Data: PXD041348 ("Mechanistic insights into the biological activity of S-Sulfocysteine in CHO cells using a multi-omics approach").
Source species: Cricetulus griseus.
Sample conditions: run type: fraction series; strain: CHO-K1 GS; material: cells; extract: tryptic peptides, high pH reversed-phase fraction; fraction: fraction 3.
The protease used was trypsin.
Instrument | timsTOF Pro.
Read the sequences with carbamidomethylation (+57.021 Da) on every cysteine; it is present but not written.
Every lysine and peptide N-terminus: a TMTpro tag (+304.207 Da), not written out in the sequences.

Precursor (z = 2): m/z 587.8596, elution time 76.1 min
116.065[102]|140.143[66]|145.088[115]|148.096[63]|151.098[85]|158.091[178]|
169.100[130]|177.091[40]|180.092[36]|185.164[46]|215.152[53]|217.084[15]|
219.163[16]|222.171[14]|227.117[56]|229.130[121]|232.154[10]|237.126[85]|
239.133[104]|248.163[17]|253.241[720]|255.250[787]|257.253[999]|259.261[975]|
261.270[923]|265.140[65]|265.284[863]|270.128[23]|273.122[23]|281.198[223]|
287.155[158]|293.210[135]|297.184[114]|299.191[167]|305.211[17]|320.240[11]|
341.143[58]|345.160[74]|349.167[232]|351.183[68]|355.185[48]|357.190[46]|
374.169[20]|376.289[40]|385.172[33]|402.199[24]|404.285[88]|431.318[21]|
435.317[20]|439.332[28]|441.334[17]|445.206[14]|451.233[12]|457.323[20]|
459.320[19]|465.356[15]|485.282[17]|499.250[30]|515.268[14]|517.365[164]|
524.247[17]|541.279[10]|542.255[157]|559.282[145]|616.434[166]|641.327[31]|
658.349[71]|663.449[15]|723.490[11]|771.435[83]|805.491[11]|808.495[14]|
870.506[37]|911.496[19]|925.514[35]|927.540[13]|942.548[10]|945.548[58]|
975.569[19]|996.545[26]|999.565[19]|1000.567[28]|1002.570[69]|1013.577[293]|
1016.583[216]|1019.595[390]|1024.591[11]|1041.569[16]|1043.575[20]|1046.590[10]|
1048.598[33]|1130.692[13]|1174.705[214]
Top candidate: VLVPATDR
Reliability: 0.90
Close rivals: none
PTMs: only the fixed ones
Elemental formula: C46[13C]7H92N12[15N]2O15
Share of listed intensity explained: 13%
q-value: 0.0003
Source protein: Eukaryotic translation initiation factor 3 subunit E (Eif3e, A0A8C2LQW5)
Species: Cricetulus griseus
Precursor neutral mass: 1173.705 Da
What each peak is:
y1-17: 158.09
y2-17: 273.12
cleaved tag: 305.21
y3-17: 374.17
a1: 376.29
b1: 404.29
y4-17: 445.21
b2: 517.37
y5-17: 542.26
y5: 559.28
b3: 616.43
y6-17: 641.33
y6: 658.35
y7: 771.44
precursor: 1174.71